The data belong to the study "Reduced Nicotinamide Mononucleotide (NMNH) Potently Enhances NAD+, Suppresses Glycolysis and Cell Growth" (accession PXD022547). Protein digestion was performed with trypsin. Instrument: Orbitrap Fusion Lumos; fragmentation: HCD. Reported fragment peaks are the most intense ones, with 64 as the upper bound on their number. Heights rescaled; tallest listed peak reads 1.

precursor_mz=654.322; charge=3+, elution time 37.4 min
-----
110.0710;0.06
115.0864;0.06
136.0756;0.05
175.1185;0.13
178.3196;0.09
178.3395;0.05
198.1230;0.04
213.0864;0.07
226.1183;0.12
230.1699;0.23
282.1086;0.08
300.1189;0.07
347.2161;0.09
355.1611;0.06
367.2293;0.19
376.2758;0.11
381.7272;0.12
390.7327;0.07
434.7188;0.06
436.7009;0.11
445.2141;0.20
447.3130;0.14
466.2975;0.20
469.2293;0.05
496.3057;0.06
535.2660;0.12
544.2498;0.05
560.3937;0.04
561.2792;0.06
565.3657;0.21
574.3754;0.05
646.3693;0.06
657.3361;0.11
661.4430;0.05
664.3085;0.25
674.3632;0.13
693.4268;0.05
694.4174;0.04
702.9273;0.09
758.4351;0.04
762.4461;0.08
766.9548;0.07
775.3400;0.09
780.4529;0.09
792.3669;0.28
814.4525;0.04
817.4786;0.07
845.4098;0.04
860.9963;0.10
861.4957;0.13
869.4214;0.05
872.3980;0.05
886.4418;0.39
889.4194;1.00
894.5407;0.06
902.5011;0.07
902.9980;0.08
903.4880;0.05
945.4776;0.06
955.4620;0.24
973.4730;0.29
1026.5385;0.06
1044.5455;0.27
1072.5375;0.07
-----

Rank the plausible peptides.
QFRELPDSVPQEC[Carbamidomethyl]TVR - 99%

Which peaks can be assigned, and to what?
175.1185	y1
198.1230	internal PQ-CO
213.0864	internal PD
226.1183	internal PQ
282.1086	internal PDS-H2O
300.1189	internal PDS
355.1611	internal PQE
434.7188	b7-H2O++
436.7009	y7-NH3++
445.2141	y7++
535.2660	y4
544.2498	b4-NH3
561.2792	b4
646.3693	a5
657.3361	b5-NH3
664.3085	y5
674.3632	b5
775.3400	y6-NH3
792.3669	y6
869.4214	b7-NH3
872.3980	y7-NH3
886.4418	b7
889.4194	y7
945.4776	a8
955.4620	b8-H2O
973.4730	b8
1044.5455	a9
1072.5375	b9